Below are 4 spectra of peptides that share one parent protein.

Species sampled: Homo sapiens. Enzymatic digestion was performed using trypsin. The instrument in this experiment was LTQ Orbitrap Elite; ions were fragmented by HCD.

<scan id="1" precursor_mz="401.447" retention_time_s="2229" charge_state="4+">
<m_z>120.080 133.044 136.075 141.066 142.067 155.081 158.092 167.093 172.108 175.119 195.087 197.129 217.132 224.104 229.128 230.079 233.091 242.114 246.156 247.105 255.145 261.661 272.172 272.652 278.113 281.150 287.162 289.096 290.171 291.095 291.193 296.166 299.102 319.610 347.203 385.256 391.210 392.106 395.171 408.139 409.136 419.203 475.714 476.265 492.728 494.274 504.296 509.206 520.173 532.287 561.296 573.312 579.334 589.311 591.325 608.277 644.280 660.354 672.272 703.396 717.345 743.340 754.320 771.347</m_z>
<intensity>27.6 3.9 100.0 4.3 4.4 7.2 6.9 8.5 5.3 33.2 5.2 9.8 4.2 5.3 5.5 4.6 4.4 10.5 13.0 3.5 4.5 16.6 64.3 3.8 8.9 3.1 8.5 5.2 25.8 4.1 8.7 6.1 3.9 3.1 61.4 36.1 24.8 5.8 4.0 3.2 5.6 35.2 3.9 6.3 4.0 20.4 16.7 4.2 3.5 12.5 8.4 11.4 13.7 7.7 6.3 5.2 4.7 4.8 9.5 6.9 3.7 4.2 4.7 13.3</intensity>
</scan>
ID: YNEQHVPGSPFTAR
Match confidence: 99%
Other candidates: none
Fragment annotation:
immonium F	120.080
immonium Y	136.075
internal PG	155.081
y1-NH3	158.092
y1	175.119
internal VP	197.129
internal PGS-H2O	224.104
y2-NH3	229.128
internal PGS	242.114
y2	246.156
b2	278.113
y5-H2O²⁺	287.162
y5²⁺	296.166
y3	347.203
internal HVPG	391.210
y4-H2O	476.265
y4	494.274
y5-H2O	573.312
y5	591.325
a5	644.280
y6-H2O	660.354
b5	672.272
b6-NH3	754.320
b6	771.347

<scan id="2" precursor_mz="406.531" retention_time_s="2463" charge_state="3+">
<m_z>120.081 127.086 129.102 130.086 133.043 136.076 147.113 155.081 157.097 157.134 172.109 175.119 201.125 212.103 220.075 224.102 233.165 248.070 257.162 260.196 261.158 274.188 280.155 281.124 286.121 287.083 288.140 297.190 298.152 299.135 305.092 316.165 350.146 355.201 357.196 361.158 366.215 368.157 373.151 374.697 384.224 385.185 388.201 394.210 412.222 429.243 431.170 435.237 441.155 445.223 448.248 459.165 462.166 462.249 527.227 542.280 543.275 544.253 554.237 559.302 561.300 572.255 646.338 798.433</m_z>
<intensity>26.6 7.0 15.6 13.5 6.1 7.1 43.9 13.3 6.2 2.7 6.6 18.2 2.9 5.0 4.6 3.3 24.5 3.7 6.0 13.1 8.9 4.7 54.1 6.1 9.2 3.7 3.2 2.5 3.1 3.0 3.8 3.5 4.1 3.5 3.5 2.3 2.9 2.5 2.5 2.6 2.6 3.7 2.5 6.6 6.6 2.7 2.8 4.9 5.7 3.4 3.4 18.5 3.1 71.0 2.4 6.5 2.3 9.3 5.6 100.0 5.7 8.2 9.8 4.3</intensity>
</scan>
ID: C[Carbamidomethyl]SGPGLSPGMVR
Match confidence: 99%
Other candidates: none
Fragment annotation:
internal GP-CO	127.086
a1	133.043
internal GP	155.081
y1	175.119
internal LS	201.125
internal GPG	212.103
a2	220.075
b2	248.070
y2-NH3	257.162
y2	274.188
y5²⁺	280.155
internal PGM	286.121
b3-H2O	287.083
internal GMV	288.140
internal SGPG	299.135
b3	305.092
internal PGLS	355.201
internal SPGM	373.151
y3-NH3	388.201
a5	431.170
b5-H2O	441.155
y4-NH3	445.223
y9-H2O²⁺	448.248
b5	459.165
y4	462.249
y5-NH3	542.280
a6	544.253
b6-H2O	554.237
y5	559.302
b6	572.255
y6	646.338
y8-H2O	798.433

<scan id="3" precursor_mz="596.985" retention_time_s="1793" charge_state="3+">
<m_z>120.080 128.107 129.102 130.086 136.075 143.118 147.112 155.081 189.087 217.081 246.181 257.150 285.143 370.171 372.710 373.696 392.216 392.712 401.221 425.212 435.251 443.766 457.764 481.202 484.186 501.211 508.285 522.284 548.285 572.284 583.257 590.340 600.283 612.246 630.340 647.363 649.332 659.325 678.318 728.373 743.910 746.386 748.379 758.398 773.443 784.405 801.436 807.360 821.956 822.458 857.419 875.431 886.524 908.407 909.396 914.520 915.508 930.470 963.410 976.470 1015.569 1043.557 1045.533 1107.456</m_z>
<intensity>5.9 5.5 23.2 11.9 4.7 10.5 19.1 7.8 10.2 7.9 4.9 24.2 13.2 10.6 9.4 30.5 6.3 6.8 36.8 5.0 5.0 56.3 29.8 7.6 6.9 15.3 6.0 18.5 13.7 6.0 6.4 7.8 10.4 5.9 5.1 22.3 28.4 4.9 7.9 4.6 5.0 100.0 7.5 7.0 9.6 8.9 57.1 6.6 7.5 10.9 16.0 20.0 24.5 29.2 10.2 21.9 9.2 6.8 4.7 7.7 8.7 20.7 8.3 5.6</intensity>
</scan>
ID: KARAYGPGIEPTGNMVK
Match confidence: 99%
Other candidates: none
Fragment annotation:
y1-H2O	129.102
y1-NH3	130.086
immonium Y	136.075
y1	147.112
internal GP	155.081
y2	246.181
internal PTGN	370.171
b7²⁺	372.710
y7²⁺	373.696
b8-H2O²⁺	392.216
b8-NH3²⁺	392.712
b8²⁺	401.221
b9²⁺	457.764
internal PTGNM	501.211
b10²⁺	522.284
y5	548.285
b5	590.340
internal PTGNMV	600.283
b6-NH3	630.340
b6	647.363
y6	649.332
y7-H2O	728.373
y7	746.386
a8	773.443
b8-NH3	784.405
b8	801.436
y8-H2O	857.419
y8	875.431
a9	886.524
b9	914.520
a10	1015.569
b10	1043.557
y10	1045.533

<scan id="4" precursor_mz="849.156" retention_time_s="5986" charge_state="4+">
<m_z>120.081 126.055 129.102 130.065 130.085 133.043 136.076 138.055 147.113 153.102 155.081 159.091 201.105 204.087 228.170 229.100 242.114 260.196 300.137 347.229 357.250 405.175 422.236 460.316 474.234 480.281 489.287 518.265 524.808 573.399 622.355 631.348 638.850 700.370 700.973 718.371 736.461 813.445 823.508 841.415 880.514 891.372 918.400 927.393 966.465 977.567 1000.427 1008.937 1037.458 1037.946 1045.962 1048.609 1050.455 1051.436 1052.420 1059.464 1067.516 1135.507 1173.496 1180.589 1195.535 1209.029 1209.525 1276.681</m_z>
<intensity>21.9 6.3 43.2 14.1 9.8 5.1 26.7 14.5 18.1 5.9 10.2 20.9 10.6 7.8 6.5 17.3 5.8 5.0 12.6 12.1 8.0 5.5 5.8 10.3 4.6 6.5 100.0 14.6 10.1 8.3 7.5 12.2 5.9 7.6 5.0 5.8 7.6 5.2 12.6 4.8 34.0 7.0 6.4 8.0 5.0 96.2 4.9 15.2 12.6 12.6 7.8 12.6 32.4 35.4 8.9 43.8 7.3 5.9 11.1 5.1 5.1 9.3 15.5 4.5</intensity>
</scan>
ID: VKMDC[Carbamidomethyl]QEC[Carbamidomethyl]PEGYRVTYTPMAPGSYLISIK
Match confidence: 99%
Other candidates: none
Fragment annotation:
y1-H2O	129.102
y1-NH3	130.085
immonium C(cam)	133.043
immonium Y	136.076
y1	147.113
internal PG	155.081
internal PM-CO	201.105
b2	228.170
internal PM	229.100
internal PGS	242.114
y2	260.196
internal PMA	300.137
y3	347.229
internal PGSY	405.175
y4	460.316
b4	474.234
y9-H2O²⁺	480.281
y9²⁺	489.287
internal PGSYL	518.265
y10²⁺	524.808
y5	573.399
internal PGSYLI	631.348
y12²⁺	638.850
y6	736.461
y7	823.508
y8	880.514
b7	891.372
b15-H2O²⁺	918.400
b15²⁺	927.393
y9	977.567
b16-NH3²⁺	1000.427
b16²⁺	1008.937
y10	1048.609
b17-H2O²⁺	1050.455
b17²⁺	1059.464
b19²⁺	1173.496
b20²⁺	1209.029
b20²⁺+i	1209.525
y12	1276.681

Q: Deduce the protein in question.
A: Filamin-A (FLNA, P21333).